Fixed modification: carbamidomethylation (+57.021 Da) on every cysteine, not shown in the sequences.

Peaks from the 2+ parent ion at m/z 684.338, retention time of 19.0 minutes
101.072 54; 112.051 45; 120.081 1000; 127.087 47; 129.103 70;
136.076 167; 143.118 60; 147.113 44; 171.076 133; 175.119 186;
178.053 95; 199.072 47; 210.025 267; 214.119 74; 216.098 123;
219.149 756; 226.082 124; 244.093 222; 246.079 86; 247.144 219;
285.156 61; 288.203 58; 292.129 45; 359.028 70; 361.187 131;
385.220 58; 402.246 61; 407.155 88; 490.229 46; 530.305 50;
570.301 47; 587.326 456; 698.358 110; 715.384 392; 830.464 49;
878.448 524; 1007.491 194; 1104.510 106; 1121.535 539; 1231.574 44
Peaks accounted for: imm. Q 101.072, imm. F 120.081, imm. Y 136.076, y1 175.119, internal VN 214.119, internal NE-28 216.098, a2 219.149, internal NE-18 226.082, internal NE 244.093, b2 247.144, y2 288.203, internal YQ 292.129, b3 361.187, y3-17 385.220, y3 402.246, internal NEY 407.155, b4 490.229, y4 530.305, y5-17 570.301, y5 587.326, y6-17 698.358, y6 715.384, y7 878.448, y8 1007.491, y9-17 1104.510, y9 1121.535
Proposed sequence: FVNEYQGQNLR [very strong]
Modifications: none
Molecular formula: C60H90N18O19
Matched intensity: 84%
Cleavages seen: 9 of 10
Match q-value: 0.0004
Observed mass: 1366.661 Da

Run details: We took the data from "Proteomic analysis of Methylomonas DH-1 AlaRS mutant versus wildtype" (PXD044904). The sample comes from Methylomonas sp. The study asks why a single-point mutation (L219M) in alanyl-tRNA synthetase raises lactate tolerance in the methanotroph Methylomonas sp. DH-1. Whole-cell proteomes of strains carrying wild-type AlaRS or AlaRS L219M were compared under normal growth and lactate stress. The sample: strain: DH-1; material: cells; medium: nitrate mineral salts medium with 20% methane. For digestion, trypsin was used. Run on Q Exactive Plus, fragmented with HCD.